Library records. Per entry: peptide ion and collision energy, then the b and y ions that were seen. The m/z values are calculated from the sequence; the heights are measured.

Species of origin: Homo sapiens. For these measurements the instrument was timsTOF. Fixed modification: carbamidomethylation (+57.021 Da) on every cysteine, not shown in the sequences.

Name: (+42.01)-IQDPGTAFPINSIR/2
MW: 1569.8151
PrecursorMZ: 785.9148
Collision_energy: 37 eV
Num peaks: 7
375.235 12 y3
489.278 15 y4
602.362 2 y5
699.415 100 y6
872.415 5 b8
969.468 5 b9
1082.552 2 b10

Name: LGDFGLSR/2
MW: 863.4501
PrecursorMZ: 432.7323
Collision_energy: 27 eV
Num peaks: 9
262.151 7 y2
286.140 12 b3
375.235 5 y3
432.257 70 y4
433.208 12 b4
490.230 11 b5
579.325 49 y5
694.352 61 y6
751.373 100 y7

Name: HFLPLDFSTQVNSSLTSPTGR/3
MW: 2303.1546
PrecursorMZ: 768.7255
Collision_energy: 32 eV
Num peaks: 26
232.140 65 y2
285.135 61 b2
398.219 89 b3
430.241 32 y4
435.729 100 b7^2
517.273 47 y5
593.798 21 b10^2
608.355 59 b5
618.321 50 y6
643.332 64 b11^2
674.347 61 y13^2
700.354 82 b12^2
723.382 70 b6
731.405 37 y7
818.437 42 y8
870.451 47 b7
905.453 34 y17^2
905.469 67 y9
957.483 60 b8
986.494 49 b18^2
1019.512 54 y10
1058.531 40 b9
1118.580 30 y11
1186.589 58 b10
1246.639 54 y12
1285.658 30 b11

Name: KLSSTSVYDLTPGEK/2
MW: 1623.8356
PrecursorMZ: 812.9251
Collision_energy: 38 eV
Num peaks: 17
329.218 38 b3
333.177 38 y3
430.230 100 y4
531.277 59 y5
604.330 19 b6
644.361 27 y6
703.398 30 b7
759.388 16 y7
866.462 29 b8
922.452 35 y8
981.489 28 b9
1021.520 48 y9
1108.552 20 y10
1195.620 23 b11
1209.600 24 y11
1349.695 28 b13
1383.664 24 y13

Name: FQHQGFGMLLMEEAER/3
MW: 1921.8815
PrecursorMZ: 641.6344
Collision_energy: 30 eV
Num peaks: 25
304.162 15 y2
375.199 29 y3
382.666 32 y6^2
413.193 31 b3
439.208 45 y7^2
467.205 33 b8^2
504.241 37 y4
523.747 38 b9^2
541.252 24 b4
598.273 28 b5
633.284 65 y5
645.810 24 b11^2
663.315 36 y11^2
745.342 14 b6
764.324 100 y6
774.852 25 b13^2
802.363 15 b7
877.408 46 y7
933.404 20 b8
990.492 16 y8
1046.488 28 b9
1121.533 12 y9
1159.572 20 b10
1178.554 11 y10
1290.612 13 b11

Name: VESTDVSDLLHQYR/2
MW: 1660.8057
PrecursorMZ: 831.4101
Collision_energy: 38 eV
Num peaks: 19
229.118 26 b2
316.150 37 b3
338.182 49 y2
466.241 26 y3
532.225 18 b5
603.300 100 y4
631.293 19 b6
716.384 14 y5
718.325 32 b7
829.468 28 y6
833.352 25 b8
944.495 25 y7
946.436 29 b9
1031.527 15 y8
1059.520 15 b10
1130.595 21 y9
1245.622 20 y10
1433.702 32 y12
1487.701 12 b13

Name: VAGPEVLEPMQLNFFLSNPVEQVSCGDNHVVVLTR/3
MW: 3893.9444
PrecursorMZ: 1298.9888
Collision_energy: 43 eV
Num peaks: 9
389.251 100 y3
553.298 73 b6
555.307 88 y10^2
795.425 35 b8
1151.577 71 b11
1550.771 45 y27^2
1605.255 39 b29^2
1615.292 66 y28^2
1672.840 52 b15

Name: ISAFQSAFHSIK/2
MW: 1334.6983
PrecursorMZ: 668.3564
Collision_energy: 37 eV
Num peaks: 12
347.229 70 y3
419.229 63 b4
484.288 29 y4
547.287 29 b5
634.320 39 b6
702.393 29 y6
789.425 100 y7
917.484 36 y8
989.484 35 b9
1064.552 48 y9
1135.589 58 y10
1222.621 24 y11

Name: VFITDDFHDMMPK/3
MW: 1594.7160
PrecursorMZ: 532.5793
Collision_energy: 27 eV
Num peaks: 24
244.166 13 y2
247.144 7 b2
375.206 7 y3
379.670 5 y6^2
453.204 13 y7^2
461.276 4 b4
506.247 14 y4
510.717 13 y8^2
568.231 17 y9^2
611.266 7 b10^2
618.755 70 y10^2
621.273 9 y5
675.297 100 y11^2
676.786 14 b11^2
691.330 5 b6
748.831 34 y12^2
758.332 9 y6
905.401 10 y7
1020.428 9 y8
1090.484 2 b9
1135.455 8 y9
1221.525 5 b10
1236.502 9 y10
1349.586 3 y11